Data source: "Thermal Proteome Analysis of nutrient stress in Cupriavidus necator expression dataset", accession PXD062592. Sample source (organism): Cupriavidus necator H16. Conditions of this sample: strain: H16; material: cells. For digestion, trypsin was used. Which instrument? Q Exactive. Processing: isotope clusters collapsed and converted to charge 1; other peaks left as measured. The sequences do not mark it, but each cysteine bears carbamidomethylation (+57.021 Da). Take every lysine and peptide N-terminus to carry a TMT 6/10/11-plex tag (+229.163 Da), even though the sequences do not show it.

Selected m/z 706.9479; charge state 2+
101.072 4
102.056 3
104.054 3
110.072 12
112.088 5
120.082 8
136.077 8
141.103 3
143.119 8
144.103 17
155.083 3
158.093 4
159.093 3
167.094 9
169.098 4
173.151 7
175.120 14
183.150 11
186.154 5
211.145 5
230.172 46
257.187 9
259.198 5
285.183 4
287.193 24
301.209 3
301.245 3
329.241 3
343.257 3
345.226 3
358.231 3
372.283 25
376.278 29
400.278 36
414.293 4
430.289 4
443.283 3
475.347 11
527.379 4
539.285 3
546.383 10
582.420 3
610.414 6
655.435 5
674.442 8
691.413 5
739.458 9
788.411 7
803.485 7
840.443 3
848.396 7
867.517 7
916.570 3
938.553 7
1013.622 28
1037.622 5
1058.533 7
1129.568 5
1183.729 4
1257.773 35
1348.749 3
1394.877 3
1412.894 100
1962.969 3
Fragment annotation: Q immonium 101.07; E immonium 102.06; tag ion 230.17; a1 259.20; b1 287.19; a2 372.28; y1 376.28; b2 400.28; y2 475.35; internal-PLEQA 539.29; y3 546.38; a4 582.42; b4 610.41; y4 674.44; b5 739.46; y5 803.49; b6 867.52; y6 916.57; b7 938.55; y7 1013.62; b8 1037.62; parent 1412.89
Putative IDs:
  GLPLEQAVK	0.99
PTMs: only the fixed ones | Intensity explained: 59% | Cleavages seen: 8 of 8 | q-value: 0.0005 | Protein: C-terminal processing peptidase-3, periplasmic (ctp, Q0KET9) | Position in protein: 145-153 | Protein's organism: Cupriavidus necator